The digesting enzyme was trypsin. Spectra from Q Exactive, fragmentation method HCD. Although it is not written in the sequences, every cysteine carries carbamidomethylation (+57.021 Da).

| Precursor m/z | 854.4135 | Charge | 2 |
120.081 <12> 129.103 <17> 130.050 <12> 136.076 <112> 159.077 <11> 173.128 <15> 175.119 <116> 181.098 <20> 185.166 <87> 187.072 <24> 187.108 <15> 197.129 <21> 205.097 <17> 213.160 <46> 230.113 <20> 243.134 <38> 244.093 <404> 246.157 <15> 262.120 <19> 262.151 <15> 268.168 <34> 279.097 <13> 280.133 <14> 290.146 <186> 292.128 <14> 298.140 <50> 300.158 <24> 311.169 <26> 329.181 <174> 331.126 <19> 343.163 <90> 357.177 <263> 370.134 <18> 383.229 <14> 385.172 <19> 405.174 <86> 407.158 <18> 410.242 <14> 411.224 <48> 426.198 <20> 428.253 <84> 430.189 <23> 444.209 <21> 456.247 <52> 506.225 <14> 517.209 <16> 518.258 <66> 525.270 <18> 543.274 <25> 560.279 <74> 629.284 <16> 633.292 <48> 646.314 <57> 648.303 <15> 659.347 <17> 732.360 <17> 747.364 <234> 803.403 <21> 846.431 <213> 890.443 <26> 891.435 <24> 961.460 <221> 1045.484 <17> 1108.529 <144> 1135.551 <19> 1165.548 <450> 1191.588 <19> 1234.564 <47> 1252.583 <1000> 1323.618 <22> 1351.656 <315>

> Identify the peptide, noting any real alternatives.
GGEIVSGFDVTQIDDR (99%)

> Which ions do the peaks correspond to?
imm. F: 120.081
internal GE-CO: 159.077
y1: 175.119
internal IV-CO: 185.166
internal GE: 187.072
internal VS: 187.108
internal GF: 205.097
internal IV: 213.160
internal TQ: 230.113
internal EI: 243.134
b3: 244.093
y2: 290.146
internal SGF: 292.128
internal GEI: 300.158
a4: 329.181
b4: 357.177
y3: 405.174
internal SGFD: 407.158
a5: 428.253
internal DVTQ: 444.209
b5: 456.247
y4: 518.258
b6-H2O: 525.270
b6: 543.274
y5-NH3: 629.284
y5: 646.314
b8: 747.364
y7: 846.431
b10: 961.460
y9: 1108.529
y10: 1165.548
y11-H2O: 1234.564
y11: 1252.583
y12: 1351.656

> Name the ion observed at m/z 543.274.
The peak at m/z 543.274 is b6: the first 6 residues (GGEIVS), charge 1+.

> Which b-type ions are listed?
b3, b4, b5, b6, b8 and b10.

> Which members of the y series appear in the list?
y1, y2, y3, y4, y5, y7, y9, y10, y11 and y12.

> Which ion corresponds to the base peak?
At m/z 1252.583: y11, corresponding to the last 11 residues (SGFDVTQIDDR), charge 1+.